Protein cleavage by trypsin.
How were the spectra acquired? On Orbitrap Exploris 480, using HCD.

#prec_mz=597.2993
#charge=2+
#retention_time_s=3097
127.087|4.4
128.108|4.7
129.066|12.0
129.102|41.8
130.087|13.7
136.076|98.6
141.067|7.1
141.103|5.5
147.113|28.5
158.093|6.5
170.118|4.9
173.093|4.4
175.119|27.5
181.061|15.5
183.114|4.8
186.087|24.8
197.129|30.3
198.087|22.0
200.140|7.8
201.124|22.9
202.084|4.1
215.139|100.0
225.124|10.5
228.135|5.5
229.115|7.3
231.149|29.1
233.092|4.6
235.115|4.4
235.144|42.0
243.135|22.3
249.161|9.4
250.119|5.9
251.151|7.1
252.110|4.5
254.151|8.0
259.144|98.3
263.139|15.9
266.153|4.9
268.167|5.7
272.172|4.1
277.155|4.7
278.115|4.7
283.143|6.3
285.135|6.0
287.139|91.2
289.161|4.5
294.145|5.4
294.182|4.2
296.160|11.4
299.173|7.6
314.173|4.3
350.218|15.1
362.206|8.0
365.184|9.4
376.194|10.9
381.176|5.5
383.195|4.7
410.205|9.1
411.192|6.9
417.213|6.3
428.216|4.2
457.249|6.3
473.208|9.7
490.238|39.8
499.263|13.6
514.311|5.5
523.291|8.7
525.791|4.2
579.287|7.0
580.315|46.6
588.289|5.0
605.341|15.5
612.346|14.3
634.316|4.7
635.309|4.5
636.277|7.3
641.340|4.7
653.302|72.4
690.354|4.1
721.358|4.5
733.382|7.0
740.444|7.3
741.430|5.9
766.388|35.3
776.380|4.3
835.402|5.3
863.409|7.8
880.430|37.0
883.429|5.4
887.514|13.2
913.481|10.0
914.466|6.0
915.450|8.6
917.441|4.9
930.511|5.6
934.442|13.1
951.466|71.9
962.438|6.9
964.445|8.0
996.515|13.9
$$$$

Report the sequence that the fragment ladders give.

Charge 2+ and m/z 597.2993 put the neutral mass of the precursor at 1192.584 Da.

Series: y; read from: C-terminus; start: water plus a proton (19.018):
y1 175.119: +156.101 = R
y2 289.161: +114.042 = N
y3 376.194: +87.033 = S
y4 490.238: +114.044 = N
y5 653.302: +163.064 = Y
y6 766.388: +113.086 = L/I
y7 880.430: +114.042 = N
y8 951.466: +71.036 = A
The gap from the last y ion to the whole peptide (MH+) is 242.13, which corresponds to tentatively E + L/I, or K + N, order unknown

b series, read from the N-terminus, beginning at a proton (1.007):
b2 243.135: +242.128 = tentatively E + L/I, or K + N, order unknown
b3 314.173: +71.038 = A
b4 428.216: +114.043 = N

From these steps alone: <242.128>ANLYNSNR. Leu and Ile weigh the same, so both are written L.

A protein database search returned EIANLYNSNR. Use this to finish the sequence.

242.128: EI, 242.127 by calculation
Total: 1192.584 Da calculated, 1192.584 Da from the precursor.

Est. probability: 99%
Assignments:
215.139,a2
136.076,immonium Y
653.302,y5
951.466,y8
490.238,y4
880.430,y7
766.388,y6
175.119,y1
243.135,b2
934.442,y8-NH3
296.160,b3-H2O
376.194,y3
225.124,b2-H2O
473.208,y4-NH3
410.205,b4-H2O
523.291,b5-H2O
863.409,y7-NH3
299.173,int IAN
636.277,y5-NH3
411.192,b4-NH3
158.093,y1-NH3
588.289,precursor-H2O++
289.161,y2
314.173,b3
428.216,b4